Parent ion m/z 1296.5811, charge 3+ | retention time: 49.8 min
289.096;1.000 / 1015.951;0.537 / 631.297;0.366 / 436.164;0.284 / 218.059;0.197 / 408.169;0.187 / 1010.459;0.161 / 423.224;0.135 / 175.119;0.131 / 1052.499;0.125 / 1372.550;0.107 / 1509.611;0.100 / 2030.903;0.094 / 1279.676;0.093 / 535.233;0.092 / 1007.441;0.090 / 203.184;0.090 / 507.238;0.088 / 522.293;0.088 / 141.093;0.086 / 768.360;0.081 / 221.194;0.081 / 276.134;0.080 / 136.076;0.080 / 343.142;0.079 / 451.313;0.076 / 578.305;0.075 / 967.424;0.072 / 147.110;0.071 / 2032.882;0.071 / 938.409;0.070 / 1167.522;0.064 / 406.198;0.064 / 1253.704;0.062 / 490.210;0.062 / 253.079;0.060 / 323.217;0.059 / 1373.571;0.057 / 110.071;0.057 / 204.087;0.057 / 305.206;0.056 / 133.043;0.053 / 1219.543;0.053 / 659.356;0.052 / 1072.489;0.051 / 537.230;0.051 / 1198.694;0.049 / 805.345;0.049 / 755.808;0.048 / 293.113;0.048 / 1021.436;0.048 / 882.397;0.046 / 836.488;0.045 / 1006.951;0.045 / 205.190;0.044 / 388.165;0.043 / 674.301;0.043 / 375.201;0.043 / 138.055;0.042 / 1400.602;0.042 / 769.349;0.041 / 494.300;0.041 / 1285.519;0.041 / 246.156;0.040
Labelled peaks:
m/z 175.119: y1
m/z 246.156: y2
m/z 631.297: y5
m/z 768.360: y6
m/z 882.397: y7
m/z 1010.459: y8
m/z 1285.519: y10
m/z 1372.550: y11
m/z 1509.611: y12
m/z 967.424: y16^2
m/z 2030.903: y17
m/z 1015.951: y17^2
m/z 1072.489: y18^2
m/z 218.059: b2
m/z 289.096: b3
m/z 436.164: b4
m/z 535.233: b5
m/z 1006.951: y17-18^2
m/z 1007.441: y17-17^2
m/z 133.043: a1
m/z 408.169: a4
m/z 507.238: a5
m/z 276.134: int(GAF)
m/z 293.113: int(YE)
m/z 375.201: int(GAFV)
m/z 406.198: int(LYE)
m/z 423.224: int(PPVE)
m/z 522.293: int(PPVEV)
m/z 659.356: int(PPVEVH)
m/z 110.071: Imm-H
m/z 136.076: Imm-Y
Candidate: C(+57.02)GAFVTTDGGELMLYELPPVEVHSC(+57.02)DQNHPC(+57.02)QAR
Probability: 90%
Modifications: carbamidomethylation on C1, carbamidomethylation on C25 and carbamidomethylation on C31 | Error: +1.1 ppm | Backbone bonds with an ion: 16 of 33 | Source protein: Uncharacterized protein (C7M84_005657, A0A423TH11) | Neutral mass: 3886.721 Da | Order not fixed by the main ion series: C1-G2, T6-E16, P19-V22, C25-D26, P30-Q32

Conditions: This one is from Penaeus vannamei. Sample conditions: material: hepatopancreas; treatment: white spot syndrome virus infection; time: 12 h post infection. The protein sample was treated with trypsin for digestion. Instrument of acquisition: Q Exactive HF.